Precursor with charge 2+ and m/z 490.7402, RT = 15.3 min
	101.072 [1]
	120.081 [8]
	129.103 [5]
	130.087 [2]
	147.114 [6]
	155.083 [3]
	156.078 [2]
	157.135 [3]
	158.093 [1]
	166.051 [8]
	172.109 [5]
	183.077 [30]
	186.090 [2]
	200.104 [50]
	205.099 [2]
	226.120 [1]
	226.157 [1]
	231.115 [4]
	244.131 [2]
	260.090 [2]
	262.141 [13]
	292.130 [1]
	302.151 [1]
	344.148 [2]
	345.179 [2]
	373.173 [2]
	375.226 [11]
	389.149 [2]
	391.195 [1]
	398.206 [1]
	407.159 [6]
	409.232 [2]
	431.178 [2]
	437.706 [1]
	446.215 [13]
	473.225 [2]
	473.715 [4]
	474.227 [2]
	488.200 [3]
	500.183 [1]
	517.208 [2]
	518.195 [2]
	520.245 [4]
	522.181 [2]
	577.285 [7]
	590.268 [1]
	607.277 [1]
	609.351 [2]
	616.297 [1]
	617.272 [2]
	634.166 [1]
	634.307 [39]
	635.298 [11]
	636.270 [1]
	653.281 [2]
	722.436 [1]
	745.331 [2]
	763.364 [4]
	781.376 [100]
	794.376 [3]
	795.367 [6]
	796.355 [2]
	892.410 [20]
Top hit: AQFGSDLDK
Estimated confidence: 99%
Calculated monoisotopic mass: 979.4611 Da; Error: +4.9 ppm; Explained intensity: 79%; Backbone bonds with an ion: 6 of 8; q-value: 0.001
Assigned peaks:
y7: 781.376
b2: 200.104
y6: 634.307
b2-NH3: 183.077
y8-NH3: 892.410
y8-H2O^2: 446.215
y2: 262.141
y3: 375.226
F immonium: 120.081
y5: 577.285
FGSD internal: 407.159
y1: 147.114
a2: 172.109
y1-H2O: 129.103
y7-H2O: 763.364
GSD internal: 260.090
GSDL internal: 373.173
y4-NH3: 473.225
FG internal: 205.099
y2-H2O: 244.131
y1-NH3: 130.087
SDLD internal: 431.178
DLD internal: 344.148
FGS internal: 292.130
y7^2: 391.195
y6-H2O: 616.297
Q immonium: 101.072

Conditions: This sample is of Desulfofundulus sp. TPOSR origin. Recorded for this sample: strain: TPOSR (DSM 110707); genome: GCF_011393055.1; material: cells; time: mid-exponential phase. Peptides were produced with trypsin as the protease. Tandem mass spectra were obtained on Orbitrap Exploris 480 by means of HCD fragmentation.